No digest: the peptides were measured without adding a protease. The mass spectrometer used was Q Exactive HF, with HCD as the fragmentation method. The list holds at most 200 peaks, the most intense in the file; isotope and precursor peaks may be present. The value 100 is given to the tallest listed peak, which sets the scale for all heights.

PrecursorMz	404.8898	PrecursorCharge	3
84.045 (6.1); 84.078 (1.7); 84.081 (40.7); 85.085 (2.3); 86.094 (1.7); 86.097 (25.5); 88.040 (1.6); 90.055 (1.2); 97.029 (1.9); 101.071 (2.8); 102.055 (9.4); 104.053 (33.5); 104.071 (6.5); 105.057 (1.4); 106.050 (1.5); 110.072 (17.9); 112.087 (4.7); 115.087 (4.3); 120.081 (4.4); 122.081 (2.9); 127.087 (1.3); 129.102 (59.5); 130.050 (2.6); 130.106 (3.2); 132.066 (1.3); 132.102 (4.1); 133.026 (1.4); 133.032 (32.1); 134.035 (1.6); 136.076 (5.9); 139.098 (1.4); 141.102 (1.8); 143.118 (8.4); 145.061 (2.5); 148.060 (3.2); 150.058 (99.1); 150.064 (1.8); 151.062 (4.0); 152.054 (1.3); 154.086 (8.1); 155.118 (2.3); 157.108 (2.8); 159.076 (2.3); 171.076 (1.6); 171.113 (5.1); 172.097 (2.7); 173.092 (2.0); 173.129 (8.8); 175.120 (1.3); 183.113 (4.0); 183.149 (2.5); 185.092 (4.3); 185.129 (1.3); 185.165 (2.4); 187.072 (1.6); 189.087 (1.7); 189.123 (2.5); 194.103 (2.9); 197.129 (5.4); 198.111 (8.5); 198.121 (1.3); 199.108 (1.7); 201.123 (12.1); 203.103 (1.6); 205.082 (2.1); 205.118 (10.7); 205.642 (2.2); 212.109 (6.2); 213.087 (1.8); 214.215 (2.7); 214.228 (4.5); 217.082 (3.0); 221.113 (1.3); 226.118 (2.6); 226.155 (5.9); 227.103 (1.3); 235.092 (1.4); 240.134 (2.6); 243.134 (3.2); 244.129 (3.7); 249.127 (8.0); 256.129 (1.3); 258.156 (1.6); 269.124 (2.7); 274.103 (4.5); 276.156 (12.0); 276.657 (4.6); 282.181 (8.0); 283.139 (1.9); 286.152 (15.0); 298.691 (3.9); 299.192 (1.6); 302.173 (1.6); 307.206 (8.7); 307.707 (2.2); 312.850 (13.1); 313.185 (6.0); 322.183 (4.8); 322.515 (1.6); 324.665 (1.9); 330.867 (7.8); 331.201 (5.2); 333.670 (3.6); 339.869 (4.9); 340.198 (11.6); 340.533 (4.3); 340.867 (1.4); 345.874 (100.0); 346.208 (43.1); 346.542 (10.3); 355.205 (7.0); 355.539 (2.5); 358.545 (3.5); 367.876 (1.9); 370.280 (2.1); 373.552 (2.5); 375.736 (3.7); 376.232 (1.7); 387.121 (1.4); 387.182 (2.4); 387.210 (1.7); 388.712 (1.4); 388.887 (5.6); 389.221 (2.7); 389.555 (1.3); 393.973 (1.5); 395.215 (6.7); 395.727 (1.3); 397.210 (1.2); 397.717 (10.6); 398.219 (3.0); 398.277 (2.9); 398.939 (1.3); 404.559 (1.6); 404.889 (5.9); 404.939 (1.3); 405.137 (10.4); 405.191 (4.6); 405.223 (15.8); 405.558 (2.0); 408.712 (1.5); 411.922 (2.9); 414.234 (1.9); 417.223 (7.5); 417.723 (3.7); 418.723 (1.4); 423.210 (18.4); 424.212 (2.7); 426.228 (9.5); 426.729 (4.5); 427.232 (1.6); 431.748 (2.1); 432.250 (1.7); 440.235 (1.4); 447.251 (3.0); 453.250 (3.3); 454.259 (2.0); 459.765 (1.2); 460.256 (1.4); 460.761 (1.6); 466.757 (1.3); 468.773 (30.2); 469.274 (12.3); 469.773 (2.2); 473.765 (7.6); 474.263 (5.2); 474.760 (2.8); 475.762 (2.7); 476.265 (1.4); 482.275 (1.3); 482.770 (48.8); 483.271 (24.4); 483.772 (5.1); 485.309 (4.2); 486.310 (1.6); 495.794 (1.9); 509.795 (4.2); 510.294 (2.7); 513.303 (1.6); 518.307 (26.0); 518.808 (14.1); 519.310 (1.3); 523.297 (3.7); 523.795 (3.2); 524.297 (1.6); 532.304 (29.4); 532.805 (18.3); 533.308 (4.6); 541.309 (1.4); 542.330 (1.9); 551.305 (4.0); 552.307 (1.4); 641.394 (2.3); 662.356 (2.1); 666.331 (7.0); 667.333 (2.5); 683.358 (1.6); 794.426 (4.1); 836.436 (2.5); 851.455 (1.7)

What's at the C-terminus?
Residue: methionine (M).

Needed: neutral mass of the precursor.
Neutral mass = 3 × (m/z − 1.00728) = 1211.648 Da.

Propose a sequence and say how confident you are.
REHKDKGLVM (prob. 99%)

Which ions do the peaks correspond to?
150.058 -> y1, 249.127 -> y2, 662.356 -> y6, 395.727 -> y7(2+), 286.152 -> b2, 423.210 -> b3, 212.109 -> b3(2+), 551.305 -> b4, 276.156 -> b4(2+), 666.331 -> b5, 333.670 -> b5(2+), 794.426 -> b6, 397.717 -> b6(2+), 851.455 -> b7, 426.228 -> b7(2+), 482.770 -> b8(2+), 532.304 -> b9(2+), 269.124 -> b2-17, 203.103 -> b3-18(2+), 324.665 -> b5-18(2+), 388.712 -> b6-18(2+), 417.223 -> b7-18(2+), 473.765 -> b8-18(2+), 523.297 -> b9-18(2+), 258.156 -> a2, 395.215 -> a3, 404.889 -> parent(3+), 398.277 -> KGLV internal, 414.234 -> DKGL internal, 84.045 -> Imm-E-18, 84.081 -> Imm-K-17, 86.097 -> Imm-L/I, 88.040 -> Imm-D, 102.055 -> Imm-E, 104.053 -> Imm-M, 110.072 -> Imm-H, 112.087 -> Imm-R-17, 85.085 -> Imm-K-17 M+1, 105.057 -> Imm-M M+1, 151.062 -> y1 M+1, 276.657 -> b4(2+) M+1, 398.219 -> b6(2+) M+1, 417.723 -> b7-18(2+) M+1, 424.212 -> b3 M+1, 426.729 -> b7(2+) M+1, 427.232 -> b7(2+) M+2, 474.263 -> b8-18(2+) M+1, 474.760 -> b8-18(2+) M+2, 483.271 -> b8(2+) M+1, 483.772 -> b8(2+) M+2, 523.795 -> b9-18(2+) M+1, 524.297 -> b9-18(2+) M+2, 532.805 -> b9(2+) M+1, 533.308 -> b9(2+) M+2, 552.307 -> b4 M+1, 667.333 -> b5 M+1